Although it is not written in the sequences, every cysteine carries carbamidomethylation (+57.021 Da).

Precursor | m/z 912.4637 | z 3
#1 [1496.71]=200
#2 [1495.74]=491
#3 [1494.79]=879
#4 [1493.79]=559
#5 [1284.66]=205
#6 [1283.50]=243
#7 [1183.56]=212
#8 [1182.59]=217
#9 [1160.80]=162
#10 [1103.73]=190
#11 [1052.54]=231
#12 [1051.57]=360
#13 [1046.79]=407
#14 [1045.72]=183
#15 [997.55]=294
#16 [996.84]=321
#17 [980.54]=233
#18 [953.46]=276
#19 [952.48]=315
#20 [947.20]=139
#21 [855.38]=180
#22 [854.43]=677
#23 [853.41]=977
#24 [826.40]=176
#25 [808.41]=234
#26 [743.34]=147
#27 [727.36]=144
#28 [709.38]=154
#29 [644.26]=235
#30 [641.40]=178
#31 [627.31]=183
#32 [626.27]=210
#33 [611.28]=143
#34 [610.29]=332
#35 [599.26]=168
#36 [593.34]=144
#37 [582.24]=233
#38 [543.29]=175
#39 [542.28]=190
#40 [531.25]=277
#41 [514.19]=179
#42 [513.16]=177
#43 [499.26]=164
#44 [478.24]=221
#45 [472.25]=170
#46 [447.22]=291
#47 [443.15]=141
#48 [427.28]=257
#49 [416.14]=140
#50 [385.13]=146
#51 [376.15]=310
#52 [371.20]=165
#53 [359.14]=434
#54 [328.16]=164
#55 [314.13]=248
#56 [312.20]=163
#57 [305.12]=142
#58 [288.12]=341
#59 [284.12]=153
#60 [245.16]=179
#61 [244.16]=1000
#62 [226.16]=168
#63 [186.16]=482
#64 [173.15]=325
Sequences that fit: unidentified

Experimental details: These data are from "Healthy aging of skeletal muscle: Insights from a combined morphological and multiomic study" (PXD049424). The sample comes from Homo sapiens. Label-free proteomic profiling of healthy human skeletal muscle biopsies from two groups, to describe molecular differences in muscle under physiological conditions. The proteomes of the two groups were compared as part of a combined morphological, transcriptomic and proteomic study. Experimental condition: material: skeletal muscle biopsy; clinical group: healthy (no neuromuscular disorder); extract: whole tissue protein lysate, tryptic digest. Proteins were proteolysed with trypsin. Fragment spectra were generated by HCD and measured on Orbitrap Fusion Lumos. Expect fragment mass errors of up to 0.5 m/z.